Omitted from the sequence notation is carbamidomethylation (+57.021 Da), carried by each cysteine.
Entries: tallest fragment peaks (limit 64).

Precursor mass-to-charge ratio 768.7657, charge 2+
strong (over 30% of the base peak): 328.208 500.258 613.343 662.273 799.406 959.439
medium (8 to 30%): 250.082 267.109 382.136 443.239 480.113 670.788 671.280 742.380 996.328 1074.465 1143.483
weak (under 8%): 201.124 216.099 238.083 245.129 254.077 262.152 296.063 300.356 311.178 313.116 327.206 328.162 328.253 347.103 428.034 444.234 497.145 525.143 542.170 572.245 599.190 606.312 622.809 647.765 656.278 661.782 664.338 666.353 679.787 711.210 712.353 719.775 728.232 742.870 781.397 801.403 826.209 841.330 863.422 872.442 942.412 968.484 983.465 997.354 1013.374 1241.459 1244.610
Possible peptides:
* S[Phospho]QS[Phospho]DCGELGDFR[Label:13C(6)], 0.99
Mods: phosphorylation on S1, phosphorylation on S3 and a heavy SILAC label on R12
Elemental formula: C48[13C]6H85N17O29P2S
Theoretical neutral mass: 1535.5096 Da
Error: +4.7 ppm
Matched intensity: 59%
Cleavages seen: 9 of 11
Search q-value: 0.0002
Protein: CapZ-interacting protein (RCSD1, Q6JBY9)
Organism: Homo sapiens
Order not fixed by the main ion series: S1-Q2, F11-R12
Fragment ions: {"328.208": "y2", "443.239": "y3", "500.258": "y4", "613.343": "y5", "742.380": "y6", "799.406": "y7", "959.439": "y8", "1074.465": "y9", "1241.459": "y10", "296.063": "b2", "311.178": "y2-NH3", "781.397": "y7-H2O", "942.412": "y8-NH3", "1143.483": "y10-H3PO4", "572.245": "y10-H3PO4²⁺", "480.113": "b4-H3PO4", "826.209": "b7-H3PO4", "996.328": "b9-H3PO4", "719.775": "precursor-H3PO4²⁺", "347.103": "int CGE"}

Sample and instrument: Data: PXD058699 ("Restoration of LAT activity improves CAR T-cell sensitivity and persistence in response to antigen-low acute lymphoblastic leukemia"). This one is from Homo sapiens. Conditions of this sample: strain: Jurkat (CD22BBz CAR clone) co-incubated with NALM6; material: cells; time: 15 min co-incubation; extract: phosphopeptides (TiO2 and Fe-NTA enrichment); fraction: high pH fraction 11. The sample was digested using trypsin. These are HCD spectra acquired on Q Exactive HF-X.